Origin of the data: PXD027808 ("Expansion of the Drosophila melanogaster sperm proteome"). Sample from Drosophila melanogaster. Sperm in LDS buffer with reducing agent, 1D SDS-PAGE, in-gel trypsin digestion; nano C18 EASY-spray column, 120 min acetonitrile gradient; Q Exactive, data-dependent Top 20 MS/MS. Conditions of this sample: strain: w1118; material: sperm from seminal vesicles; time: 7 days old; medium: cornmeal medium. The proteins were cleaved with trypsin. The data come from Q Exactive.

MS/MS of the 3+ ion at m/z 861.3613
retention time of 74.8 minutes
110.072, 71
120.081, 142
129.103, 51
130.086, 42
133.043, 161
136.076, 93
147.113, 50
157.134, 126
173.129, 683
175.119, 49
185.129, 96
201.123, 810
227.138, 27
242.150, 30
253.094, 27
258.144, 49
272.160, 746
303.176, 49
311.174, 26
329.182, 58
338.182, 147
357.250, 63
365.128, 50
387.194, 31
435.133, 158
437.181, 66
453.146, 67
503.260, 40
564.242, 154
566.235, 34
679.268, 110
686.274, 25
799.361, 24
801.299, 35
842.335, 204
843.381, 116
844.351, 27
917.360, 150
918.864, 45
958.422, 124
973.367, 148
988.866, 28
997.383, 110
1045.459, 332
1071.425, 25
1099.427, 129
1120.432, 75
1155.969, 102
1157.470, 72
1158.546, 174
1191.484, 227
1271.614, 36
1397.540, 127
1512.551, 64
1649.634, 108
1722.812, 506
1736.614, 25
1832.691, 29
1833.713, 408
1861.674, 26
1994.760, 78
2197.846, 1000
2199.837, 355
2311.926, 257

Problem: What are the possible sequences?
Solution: SLAIGFC(cam)PSHDGGYFMYDC(cam)QEK [near certain]

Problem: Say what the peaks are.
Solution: 2197.846 is y18, 201.123 is b2, 272.160 is b3, 173.129 is a2, 1833.713 is y15, 1191.484 is y20^2+, 842.335 is y6, 133.043 is imm(C(cam)), 564.242 is y4, 917.360 is y15^2+, 973.367 is y7, 120.081 is imm(F), 1099.427 is y18^2+, 1397.540 is y11, 157.134 is int(LA-28), 679.268 is y5, 997.383 is y16^2+, 1649.634 is y13, 1155.969 is y19^2+, 185.129 is int(LA), 136.076 is imm(Y), 1120.432 is y8, 110.072 is imm(H), 1512.551 is y12, 129.103 is y1-18, 147.113 is y1, 365.128 is int(GFC(cam)), 258.144 is y2-18, 130.086 is y1-17, 387.194 is y3-17, 242.150 is int(AIG), 988.866 is y16-17^2+, 253.094 is int(HD)

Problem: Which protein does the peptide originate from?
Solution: MIP05510p (CG12973, Q9VP43), residues 1649 to 1670.

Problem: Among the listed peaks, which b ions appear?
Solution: b2 and b3.